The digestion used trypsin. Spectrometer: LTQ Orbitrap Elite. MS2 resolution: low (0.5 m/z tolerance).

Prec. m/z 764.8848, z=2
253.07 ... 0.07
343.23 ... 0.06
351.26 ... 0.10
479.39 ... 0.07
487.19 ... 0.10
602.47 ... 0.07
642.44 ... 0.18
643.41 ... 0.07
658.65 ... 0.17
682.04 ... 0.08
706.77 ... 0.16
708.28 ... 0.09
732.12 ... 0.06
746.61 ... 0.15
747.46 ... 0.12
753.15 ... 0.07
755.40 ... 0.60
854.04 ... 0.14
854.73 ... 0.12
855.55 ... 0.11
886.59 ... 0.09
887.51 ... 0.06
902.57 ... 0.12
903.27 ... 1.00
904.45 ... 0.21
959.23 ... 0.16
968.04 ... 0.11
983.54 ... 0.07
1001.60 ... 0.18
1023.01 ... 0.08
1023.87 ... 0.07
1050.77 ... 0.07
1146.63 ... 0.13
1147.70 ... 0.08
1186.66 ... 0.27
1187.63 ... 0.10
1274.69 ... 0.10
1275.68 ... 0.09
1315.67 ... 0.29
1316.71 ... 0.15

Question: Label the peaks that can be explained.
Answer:
351.26	y(3) +SLK[Label:2H(4)]
479.39	y(4) +Q
642.44	y(5) +Y
755.40	y(6) +L
886.59	y(7) +M
1001.60	y(8) +D
1186.66	y(10) +GQ
1315.67	y(11) +E
658.65	y(11)(2+)
343.23	b(3) +NVE
983.54	y(8)-H2O
1187.63	y(10) M+1
1316.71	y(11) M+1

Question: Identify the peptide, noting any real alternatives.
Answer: NVEGQDMLYQSLK[Label:2H(4)]
P(correct): 99%
Runners-up: none found

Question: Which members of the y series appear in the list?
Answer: y3, y4, y5, y6, y7, y8, y10 and y11.